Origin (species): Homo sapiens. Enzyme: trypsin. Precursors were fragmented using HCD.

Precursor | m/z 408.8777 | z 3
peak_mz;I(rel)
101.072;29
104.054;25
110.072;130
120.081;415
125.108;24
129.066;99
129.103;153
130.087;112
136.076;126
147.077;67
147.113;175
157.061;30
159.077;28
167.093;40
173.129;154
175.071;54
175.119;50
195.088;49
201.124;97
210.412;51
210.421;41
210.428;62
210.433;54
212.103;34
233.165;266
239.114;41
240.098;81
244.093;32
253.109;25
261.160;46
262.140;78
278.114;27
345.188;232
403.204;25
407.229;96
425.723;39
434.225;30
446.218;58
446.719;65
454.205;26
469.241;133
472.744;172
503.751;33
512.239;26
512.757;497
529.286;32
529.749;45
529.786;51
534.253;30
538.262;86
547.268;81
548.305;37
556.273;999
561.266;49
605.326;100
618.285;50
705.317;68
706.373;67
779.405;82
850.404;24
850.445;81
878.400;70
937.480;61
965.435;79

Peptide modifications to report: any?
Negative.

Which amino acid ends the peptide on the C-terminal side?
That is lysine (K).

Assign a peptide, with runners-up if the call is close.
LSSSASREPYK
Posterior probability: 0.99

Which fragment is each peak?
* 556.27 = y10++
* 512.76 = y9++
* 147.11 = y1
* 173.13 = a2
* 129.10 = y1-H2O
* 469.24 = y8++
* 136.08 = imm Y
* 130.09 = y1-NH3
* 201.12 = b2
* 407.23 = y3
* 779.41 = y6
* 547.27 = y10-H2O++
* 850.45 = y7
* 147.08 = y2-NH3++
* 937.48 = y8
* 175.07 = internal SS
* 425.72 = y7++
* 503.75 = y9-H2O++
* 157.06 = internal SS-H2O
* 159.08 = internal SA
* 403.20 = precursor-NH3+++

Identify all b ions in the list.
b2.